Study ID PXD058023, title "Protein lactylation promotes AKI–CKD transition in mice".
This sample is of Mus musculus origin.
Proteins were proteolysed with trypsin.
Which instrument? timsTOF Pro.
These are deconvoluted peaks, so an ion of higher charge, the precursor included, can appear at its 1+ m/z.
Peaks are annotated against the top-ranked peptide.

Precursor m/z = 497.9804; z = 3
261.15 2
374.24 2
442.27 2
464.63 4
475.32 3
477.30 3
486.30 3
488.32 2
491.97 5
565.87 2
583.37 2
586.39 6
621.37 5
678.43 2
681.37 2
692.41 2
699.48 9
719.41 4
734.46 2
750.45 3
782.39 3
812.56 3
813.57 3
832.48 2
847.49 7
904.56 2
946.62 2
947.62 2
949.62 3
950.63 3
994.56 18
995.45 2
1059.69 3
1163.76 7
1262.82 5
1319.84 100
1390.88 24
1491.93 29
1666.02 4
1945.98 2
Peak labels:
mz,ion
261.15,y(2)
374.24,y(3)
475.32,y(8)++
491.97,precursor-H2O+++
586.39,y(5)
699.48,y(6)
812.56,y(7)
949.62,y(8)
950.63,y(8) M+1
1163.76,y(9)
1262.82,y(10)
1319.84,y(11)
1390.88,y(12)
1491.93,precursor
Match: TAGVK(hib)HLIVLINK 90%
Modified residues: hydroxyisobutyrylation on K5; Molecular formula: C69H122N18O18; Calculated mass: 1490.9184 Da; Protein: Eukaryotic peptide chain release factor GTP-binding subunit ERF3A (Gspt1, Q8R050); Protein's organism: Mus musculus